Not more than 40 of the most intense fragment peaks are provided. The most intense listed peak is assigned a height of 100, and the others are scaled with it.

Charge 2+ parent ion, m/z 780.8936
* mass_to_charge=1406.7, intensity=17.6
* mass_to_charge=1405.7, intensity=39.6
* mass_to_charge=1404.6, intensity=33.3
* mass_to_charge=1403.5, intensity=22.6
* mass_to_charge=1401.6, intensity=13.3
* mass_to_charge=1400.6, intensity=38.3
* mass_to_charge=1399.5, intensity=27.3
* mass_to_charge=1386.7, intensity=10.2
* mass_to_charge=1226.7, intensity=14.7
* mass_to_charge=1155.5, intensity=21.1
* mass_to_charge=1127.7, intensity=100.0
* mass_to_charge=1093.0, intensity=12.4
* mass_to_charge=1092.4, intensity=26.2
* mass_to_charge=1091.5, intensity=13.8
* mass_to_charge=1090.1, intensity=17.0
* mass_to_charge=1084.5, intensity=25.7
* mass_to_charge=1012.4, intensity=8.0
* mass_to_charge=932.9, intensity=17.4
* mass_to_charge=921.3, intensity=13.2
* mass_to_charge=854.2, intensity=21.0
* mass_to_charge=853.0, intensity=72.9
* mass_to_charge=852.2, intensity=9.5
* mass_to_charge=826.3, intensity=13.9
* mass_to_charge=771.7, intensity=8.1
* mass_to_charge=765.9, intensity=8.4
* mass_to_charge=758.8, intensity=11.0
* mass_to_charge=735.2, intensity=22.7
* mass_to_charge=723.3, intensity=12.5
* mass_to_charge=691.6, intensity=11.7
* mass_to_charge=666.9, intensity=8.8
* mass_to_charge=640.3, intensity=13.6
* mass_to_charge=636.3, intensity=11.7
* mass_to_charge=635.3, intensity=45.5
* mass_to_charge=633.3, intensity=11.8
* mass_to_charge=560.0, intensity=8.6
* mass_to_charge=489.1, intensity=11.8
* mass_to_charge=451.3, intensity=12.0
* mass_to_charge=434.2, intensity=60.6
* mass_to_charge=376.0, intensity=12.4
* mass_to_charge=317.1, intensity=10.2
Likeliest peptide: [iTRAQ8plex]-TAYSVWDVC[Carbamidomethyl]R (very high)
Chemical formula: C62[13C]7H105N18[15N]O20S
Calculated monoisotopic mass: 1559.7709 Da
Cleavages seen: 8 of 9
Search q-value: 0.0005
Observed mass: 1559.773 Da
Marked peaks: 317.1 y2-H2O | 434.2 y3 | 640.3 b3 | 735.2 y5 | 771.7 precursor-H2O++ | 826.3 b5 | 921.3 y7 | 1012.4 b6 | 1084.5 y8 | 1127.7 b7 | 1155.5 y9 | 1226.7 b8 | 1386.7 b9

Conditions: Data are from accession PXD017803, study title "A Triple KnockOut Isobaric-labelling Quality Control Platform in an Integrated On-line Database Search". The biological material was derived from Saccharomyces cerevisiae. The enzyme used for digestion was trypsin. Fragmentation type: CID. Fragment m/z values are accurate only to about 0.5.